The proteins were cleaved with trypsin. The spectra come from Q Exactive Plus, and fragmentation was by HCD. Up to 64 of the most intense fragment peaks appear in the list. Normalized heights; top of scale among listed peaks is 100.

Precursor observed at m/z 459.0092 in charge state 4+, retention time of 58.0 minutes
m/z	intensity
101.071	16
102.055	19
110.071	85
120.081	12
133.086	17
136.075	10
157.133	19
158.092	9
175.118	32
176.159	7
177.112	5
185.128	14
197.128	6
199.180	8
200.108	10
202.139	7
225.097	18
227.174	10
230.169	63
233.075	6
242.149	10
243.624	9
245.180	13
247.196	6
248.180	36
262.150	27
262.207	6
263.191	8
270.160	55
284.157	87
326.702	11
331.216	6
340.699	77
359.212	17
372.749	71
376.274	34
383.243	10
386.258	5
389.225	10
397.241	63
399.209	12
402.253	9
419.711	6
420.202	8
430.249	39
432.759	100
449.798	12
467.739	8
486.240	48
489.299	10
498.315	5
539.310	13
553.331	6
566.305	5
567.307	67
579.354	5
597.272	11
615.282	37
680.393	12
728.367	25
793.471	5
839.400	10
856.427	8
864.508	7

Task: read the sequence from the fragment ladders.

Taking the precursor at m/z 459.0092 with its charge of 4+, we get a neutral mass of 1832.008 Da.

With water plus a proton (19.018) as the starting point, the y ladder from the C-terminus reads:
y1 175.118: +156.100 = R
y2 262.150: +87.032 = S
y3 399.209: +137.059 = H
y4 486.240: +87.031 = S
y5 615.282: +129.042 = E
y6 728.367: +113.085 = L/I
y7 856.427: +128.060 = Q
Remaining mass between the last y ion and MH+: 976.59 = residues not identified by this step

b ions in order from the N-terminus, measured from a proton (1.007):
b1 359.212: +358.205 = E with the terminal +229.16
b2 430.249: +71.037 = A
b3 567.307: +137.058 = H
b4 680.393: +113.086 = L/I
b5 793.471: +113.078 = L/I
b6 864.508: +71.037 = A

Given the precursor mass, the b ion at 864.508 and the y ion at 856.427 break bonds that are 113.09 apart: L/I

Match = (tmt)-EAHLLALQIESHSR, mass (calc.) = 1832.011 Da. Telling L from I takes more than these masses.

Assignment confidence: 99%
Marked peaks:
  175.118 y1
  262.150 y2
  399.209 y3
  200.108 y3²⁺
  486.240 y4
  243.624 y4²⁺
  615.282 y5
  728.367 y6
  856.427 y7
  359.212 b1
  430.249 b2
  567.307 b3
  284.157 b3²⁺
  680.393 b4
  340.699 b4²⁺
  793.471 b5
  397.241 b5²⁺
  864.508 b6
  432.759 b6²⁺
  489.299 b7²⁺
  553.331 b8²⁺
  158.092 y1-NH3
  597.272 y5-H2O
  839.400 y7-NH3
  419.711 y7-H2O²⁺
  420.202 y7-NH3²⁺
  331.216 a1
  402.253 a2
  539.310 a3
  157.133 LA-CO internal
  185.128 LA internal
  199.180 LL-CO internal
  225.097 SH internal
  227.174 LL internal
  242.149 LQ internal
  101.071 imm Q
  102.055 imm E
  110.071 imm H
  230.169 intact tag